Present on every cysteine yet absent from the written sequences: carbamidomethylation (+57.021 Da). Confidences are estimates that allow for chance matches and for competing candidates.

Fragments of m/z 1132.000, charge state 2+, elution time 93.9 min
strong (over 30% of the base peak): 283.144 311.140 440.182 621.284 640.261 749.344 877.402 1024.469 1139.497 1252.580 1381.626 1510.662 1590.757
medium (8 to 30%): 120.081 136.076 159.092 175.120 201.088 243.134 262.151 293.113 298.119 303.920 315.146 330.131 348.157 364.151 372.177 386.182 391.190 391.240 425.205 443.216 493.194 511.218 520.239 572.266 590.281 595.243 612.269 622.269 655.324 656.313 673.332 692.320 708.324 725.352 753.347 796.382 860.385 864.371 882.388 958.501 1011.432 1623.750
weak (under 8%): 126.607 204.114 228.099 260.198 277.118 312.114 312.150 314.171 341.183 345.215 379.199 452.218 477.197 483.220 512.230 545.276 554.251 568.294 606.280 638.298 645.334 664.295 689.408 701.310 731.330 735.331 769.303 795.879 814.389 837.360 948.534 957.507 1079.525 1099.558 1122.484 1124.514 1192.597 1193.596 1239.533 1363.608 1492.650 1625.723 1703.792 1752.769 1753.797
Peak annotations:
  175.120 y1 +R
  262.151 y2 +S
  391.190 y3 +E
  520.239 y4 +E
  621.284 y5 +T
  692.320 y6 +A
  749.344 y7 +G
  877.402 y8 +Q
  1024.469 y9 +F
  1139.497 y10 +D
  1252.580 y11 +L
  1381.626 y12 +E
  1510.662 y13 +E
  1623.750 y14 +L
  311.140 b2 +FY
  440.182 b3 +E
  511.218 b4 +A
  640.261 b5 +E
  753.347 b6 +L
  882.388 b7 +E
  1011.432 b8 +E
  1124.514 b9 +L
  1239.533 b10 +D
  731.330 y7-H2O
  1363.608 y12-H2O
  1492.650 y13-H2O
  735.331 b6-H2O
  864.371 b7-H2O
  283.144 a2
  483.220 a4
  612.269 a5
  725.352 a6
  201.088 EA internal
  243.134 EL internal
  293.113 YE internal
  314.171 AEL internal
  330.131 EAE internal
  364.151 YEA internal
  372.177 ELE internal
  443.216 EAEL internal
  493.194 YEAE internal
  120.081 F immonium
  136.076 Y immonium
Best match: FYEAELEELDFQGATEESR
Confidence: 90%
Not ruled out: none
Calculated monoisotopic mass: 2261.9964 Da | Share of listed intensity explained: 68% | Bond coverage: 17 of 18 | Residues the ladder does not order: F1-Y2
Apparently also in the isolation window: WQASSLPADDLCTENAIMLK, 2+, precursor 1132.04. Ions: y2 260.198, b2 315.146, b3 386.182, y3 391.240, b6 673.332, y9 1079.525, y14 1590.757

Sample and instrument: The biological source of the sample is Mus musculus. Sample details: genotype: wild type; health: healthy. Proteins were proteolysed with trypsin. Instrument: Q Exactive HF-X; fragmentation: HCD.